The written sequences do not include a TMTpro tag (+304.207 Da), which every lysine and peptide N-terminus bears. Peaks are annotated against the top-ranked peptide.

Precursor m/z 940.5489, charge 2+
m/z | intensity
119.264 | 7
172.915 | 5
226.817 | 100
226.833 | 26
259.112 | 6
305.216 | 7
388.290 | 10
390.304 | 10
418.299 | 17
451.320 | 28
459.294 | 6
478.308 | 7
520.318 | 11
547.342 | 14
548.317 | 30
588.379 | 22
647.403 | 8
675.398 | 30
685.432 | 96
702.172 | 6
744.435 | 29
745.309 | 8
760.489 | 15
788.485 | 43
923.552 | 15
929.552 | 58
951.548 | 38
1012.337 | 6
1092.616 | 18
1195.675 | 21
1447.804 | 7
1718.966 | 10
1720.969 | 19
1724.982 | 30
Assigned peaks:
y1	451.320
y2	588.379
y3	685.432
y5	929.552
y6	1092.616
b1	418.299
b2	547.342
b3	675.398
b4	788.485
b5	951.548
b7	1195.675
a1	390.304
a3	647.403
a4	760.489
a5	923.552
cleaved tag	305.216
Match: IEQLYPFPHK
Assignment confidence: confident, 99%
Mods: only the fixed ones
Molecular formula: C78[13C]14H140N16[15N]4O21
Calculated monoisotopic mass: 1879.0853 Da
Precursor mass error: -1.1 ppm
Intensity explained: 58%
Observed mass: 1879.083 Da
Residues whose order the peaks leave open: P6-F7

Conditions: The protease used was trypsin. Data were collected on Orbitrap Fusion Lumos.